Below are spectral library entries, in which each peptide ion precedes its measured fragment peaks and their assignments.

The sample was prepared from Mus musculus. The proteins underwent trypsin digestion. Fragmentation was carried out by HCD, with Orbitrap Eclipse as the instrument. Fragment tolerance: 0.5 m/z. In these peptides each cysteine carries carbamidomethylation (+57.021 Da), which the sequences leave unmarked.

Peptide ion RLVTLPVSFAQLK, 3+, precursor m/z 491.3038
	197.11[12]
	199.18[12]
	227.11[10]
	341.17[13] "b6^2+ or a3"
	389.63[16]
	390.53[17] "b7^2+"
	392.26[10]
	399.43[12]
	419.24[18]
	445.62[35] "y8^2+"
	452.32[16] "b4-H2O"
	459.30[12] "y4"
	460.32[11]
	470.38[27] "b4"
	471.50[10] "b4 isotope"
	482.49[26]
	489.28[20]
	539.27[9]
	555.56[21]
	583.47[100] "b5"
	584.47[40] "b5 isotope"
	606.45[10] "y5"
	618.47[24]
	627.54[17]
	668.37[23]
	693.42[50] "y6"
	694.42[39]
	740.39[13]
	756.46[20]
	778.33[13]
	792.42[11] "y7"
	793.40[12]
	797.29[11]
	798.44[13]
	835.43[31]
	854.40[14]
	868.48[13]
	869.50[21]
	889.56[13] "y8"
	890.42[11]
Estimated probability: 99%